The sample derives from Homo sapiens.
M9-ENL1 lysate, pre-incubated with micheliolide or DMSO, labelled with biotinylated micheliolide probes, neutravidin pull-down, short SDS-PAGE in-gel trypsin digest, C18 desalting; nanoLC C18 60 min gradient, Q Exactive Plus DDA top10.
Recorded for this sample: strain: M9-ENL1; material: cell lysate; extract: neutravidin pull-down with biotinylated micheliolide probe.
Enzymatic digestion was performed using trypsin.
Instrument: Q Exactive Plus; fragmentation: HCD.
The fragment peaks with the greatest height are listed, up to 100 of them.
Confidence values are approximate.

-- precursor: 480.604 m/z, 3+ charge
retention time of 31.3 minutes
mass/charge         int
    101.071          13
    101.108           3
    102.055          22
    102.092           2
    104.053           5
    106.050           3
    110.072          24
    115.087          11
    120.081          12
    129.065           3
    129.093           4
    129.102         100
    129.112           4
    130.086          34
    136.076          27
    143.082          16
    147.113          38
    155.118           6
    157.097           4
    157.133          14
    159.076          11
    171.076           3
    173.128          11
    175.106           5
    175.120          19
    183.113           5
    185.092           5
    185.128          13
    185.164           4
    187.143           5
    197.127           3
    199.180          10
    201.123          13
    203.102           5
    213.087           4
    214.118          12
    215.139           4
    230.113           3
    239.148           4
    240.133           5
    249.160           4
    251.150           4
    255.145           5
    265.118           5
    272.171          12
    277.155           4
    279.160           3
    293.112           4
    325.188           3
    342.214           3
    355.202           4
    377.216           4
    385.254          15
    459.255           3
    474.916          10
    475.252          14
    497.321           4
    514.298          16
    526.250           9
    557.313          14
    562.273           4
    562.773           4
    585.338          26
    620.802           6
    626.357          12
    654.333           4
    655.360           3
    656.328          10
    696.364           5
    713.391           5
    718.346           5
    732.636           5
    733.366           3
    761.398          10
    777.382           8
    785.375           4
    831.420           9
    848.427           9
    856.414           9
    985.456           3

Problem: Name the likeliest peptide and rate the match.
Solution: VRIQETQAELPR
Confidence in the match: 99%
Not ruled out: none in contention

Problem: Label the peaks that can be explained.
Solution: 175.120 is y1, 272.171 is y2, 385.254 is y3, 514.298 is y4, 585.338 is y5, 713.391 is y6, 497.321 is b4, 249.160 is b4++, 626.357 is b5, 255.145 is y2-NH3, 696.364 is y6-NH3, 239.148 is b2-NH3, 120.081 is b2-NH3++, 355.202 is b6-H2O++, 101.071 is imm. Q, 102.055 is imm. E, 129.112 is imm. R

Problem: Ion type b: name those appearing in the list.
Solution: b4 and b5.

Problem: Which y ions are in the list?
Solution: y1, y2, y3, y4, y5 and y6.

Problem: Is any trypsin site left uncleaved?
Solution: The peptide has 1, after R2.

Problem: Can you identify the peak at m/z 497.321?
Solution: Assignment for m/z 497.321: b4, i.e. the first 4 residues (VRIQ), charge 1+.